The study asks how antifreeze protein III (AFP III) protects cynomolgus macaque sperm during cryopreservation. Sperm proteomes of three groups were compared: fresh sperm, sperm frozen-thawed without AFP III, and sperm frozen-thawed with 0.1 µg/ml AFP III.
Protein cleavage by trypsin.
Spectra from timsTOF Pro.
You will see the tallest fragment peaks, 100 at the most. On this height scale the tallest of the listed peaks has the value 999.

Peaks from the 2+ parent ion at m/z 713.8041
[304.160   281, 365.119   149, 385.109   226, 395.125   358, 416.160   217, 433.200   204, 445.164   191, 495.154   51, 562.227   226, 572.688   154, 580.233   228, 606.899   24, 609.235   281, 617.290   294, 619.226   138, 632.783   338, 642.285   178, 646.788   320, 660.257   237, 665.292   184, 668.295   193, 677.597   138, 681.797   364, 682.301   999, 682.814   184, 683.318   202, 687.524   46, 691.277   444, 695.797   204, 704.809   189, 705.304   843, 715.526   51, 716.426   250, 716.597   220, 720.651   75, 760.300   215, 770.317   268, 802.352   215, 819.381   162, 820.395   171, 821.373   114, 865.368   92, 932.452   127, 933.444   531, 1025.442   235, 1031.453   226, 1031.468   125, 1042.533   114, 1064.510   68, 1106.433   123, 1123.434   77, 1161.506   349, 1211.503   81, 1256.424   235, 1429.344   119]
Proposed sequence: MTDM(ox)LKEEEER
Match probability: 0.80
Alternatives: M(ox)TDMLKEEEER (0.15)
The doubt is over which residue is modified.
Precursor neutral mass: 1425.594 Da
Fragment matches (best match): 304.16 y2, 433.20 y3, 691.28 y5, 819.38 y6, 932.45 y7, 495.15 b4, 865.37 b7, 1123.43 b9, 562.23 b9^2, 802.35 y6-17, 1106.43 b9-17, 704.81 parent-18^2, 705.30 parent-17^2